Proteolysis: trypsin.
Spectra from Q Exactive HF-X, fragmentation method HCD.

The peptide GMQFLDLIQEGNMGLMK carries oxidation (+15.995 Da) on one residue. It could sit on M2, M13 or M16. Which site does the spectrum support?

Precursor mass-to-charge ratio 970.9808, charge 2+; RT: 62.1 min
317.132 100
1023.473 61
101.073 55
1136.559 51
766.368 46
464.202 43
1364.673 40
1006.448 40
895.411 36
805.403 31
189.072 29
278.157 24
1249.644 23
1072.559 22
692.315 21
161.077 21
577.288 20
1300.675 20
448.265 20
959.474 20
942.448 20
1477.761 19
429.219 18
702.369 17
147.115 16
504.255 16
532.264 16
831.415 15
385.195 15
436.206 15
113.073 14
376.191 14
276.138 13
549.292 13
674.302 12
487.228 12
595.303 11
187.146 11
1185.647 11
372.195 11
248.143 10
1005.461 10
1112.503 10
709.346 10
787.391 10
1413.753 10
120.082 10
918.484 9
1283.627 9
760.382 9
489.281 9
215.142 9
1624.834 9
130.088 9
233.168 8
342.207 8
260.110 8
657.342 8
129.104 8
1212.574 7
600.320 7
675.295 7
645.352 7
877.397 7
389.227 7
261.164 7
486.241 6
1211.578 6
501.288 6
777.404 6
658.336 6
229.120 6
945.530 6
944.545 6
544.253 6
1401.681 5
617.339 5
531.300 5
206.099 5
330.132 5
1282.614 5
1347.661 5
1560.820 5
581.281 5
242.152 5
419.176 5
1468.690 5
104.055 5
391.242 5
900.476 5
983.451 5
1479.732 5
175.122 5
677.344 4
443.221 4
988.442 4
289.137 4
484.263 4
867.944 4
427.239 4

GMQFLDLIQEGNM[Oxidation]GLMK, modified at M13. M13 accounts for y2 at 278.157, y3 at 391.242 and y4 at 448.265, which M16 cannot do. A fit to b3 at 317.132, y9 at 1023.473 and y10 at 1136.559 is obtained with M13 and not with M2.

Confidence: confident
Fragment ions: 147.12 y1; 278.16 y2; 391.24 y3; 448.27 y4; 595.30 y5; 709.35 y6; 766.37 y7; 895.41 y8; 1023.47 y9; 1136.56 y10; 1249.64 y11; 1364.67 y12; 1477.76 y13; 1624.83 y14; 189.07 b2; 317.13 b3; 464.20 b4; 577.29 b5; 692.32 b6; 805.40 b7; 918.48 b8; 129.10 y1-H2O; 130.09 y1-NH3; 531.30 y5-CH4SO; 702.37 y7-CH4SO; 831.42 y8-CH4SO; 877.40 y8-H2O; 959.47 y9-CH4SO; 1005.46 y9-H2O; 1006.45 y9-NH3; 1072.56 y10-CH4SO; 1185.65 y11-CH4SO; 1300.68 y12-CH4SO; 1413.75 y13-CH4SO; 1560.82 y14-CH4SO; 867.94 y15-H2O^2; 674.30 b6-H2O; 675.30 b6-NH3; 787.39 b7-H2O; 900.48 b8-H2O; 161.08 a2; 289.14 a3; 436.21 a4; 549.29 a5; 777.40 a7; 229.12 LD internal; 233.17 FL-CO internal; 242.15 IQ internal; 248.14 QF-CO internal; 260.11 MQ internal; 261.16 FL internal; 276.14 QF internal; 342.21 LDL internal; 376.19 FLD internal; 489.28 FLDL internal; 504.26 QFLD internal; 101.07 imm Q; 104.06 imm M; 120.08 imm F